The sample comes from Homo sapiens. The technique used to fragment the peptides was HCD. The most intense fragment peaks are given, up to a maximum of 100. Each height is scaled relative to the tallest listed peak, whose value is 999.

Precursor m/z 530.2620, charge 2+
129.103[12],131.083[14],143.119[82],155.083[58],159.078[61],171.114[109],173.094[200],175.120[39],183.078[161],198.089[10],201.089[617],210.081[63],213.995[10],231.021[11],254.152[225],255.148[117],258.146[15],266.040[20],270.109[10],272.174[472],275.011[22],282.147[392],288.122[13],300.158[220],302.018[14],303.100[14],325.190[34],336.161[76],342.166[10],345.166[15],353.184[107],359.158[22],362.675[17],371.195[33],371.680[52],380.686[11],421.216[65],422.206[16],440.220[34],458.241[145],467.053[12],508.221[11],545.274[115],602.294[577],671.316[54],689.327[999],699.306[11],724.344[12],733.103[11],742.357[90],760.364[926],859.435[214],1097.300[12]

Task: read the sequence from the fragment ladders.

The precursor appears at m/z 530.2620 with charge 2+; its neutral mass is 1058.509 Da.

In the y series, reading runs from the C-terminus and begins at water plus a proton (19.018):
y1 175.120: +156.102 = R
y2 272.174: +97.054 = P
y ion 458.241: +186.067 = a gap that fits W, or A + D, or E + G (order open)
y ion 545.274: +87.033 = S
y ion 602.294: +57.020 = G
y ion 689.327: +87.033 = S
y ion 760.364: +71.037 = A
y ion 859.435: +99.071 = V
Final y -> MH+: 200.08 = a gap that fits A + E (order open)

Here is the b series, read from the N-terminus and starting from a proton (1.007):
b2 201.089: +200.082 = a gap that fits A + E (order open)
b3 300.158: +99.069 = V
b4 371.195: +71.037 = A

Together the steps give [200.082]VASGS[186.067]PR, with each open stretch written as its mass.

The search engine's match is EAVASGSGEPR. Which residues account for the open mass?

The gap of 200.082 is EA, calculated 200.080.
The gap of 186.067 is GE, calculated 186.064.
Total: 1058.499 Da calculated, 1058.509 Da from the precursor.

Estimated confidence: firm, 99%
Fragment assignments: AS-CO internal (131.083); AV-CO internal (143.119); AS internal (159.078); AV internal (171.114); a2 (173.094); y1 (175.120); b2-H2O (183.078); b2 (201.089); y2-NH3 (255.148); VAS internal (258.146); y2 (272.174); b3-H2O (282.147); b3 (300.158); y7-H2O^2+ (336.161); y7^2+ (345.166); b4-H2O (353.184); b4 (371.195); y8-H2O^2+ (371.680); y8^2+ (380.686); y9-H2O^2+ (421.216); b5-H2O (440.220); y4 (458.241); y5 (545.274); y6 (602.294); y7-H2O (671.316); y7 (689.327); y8-H2O (742.357); y8 (760.364); y9 (859.435)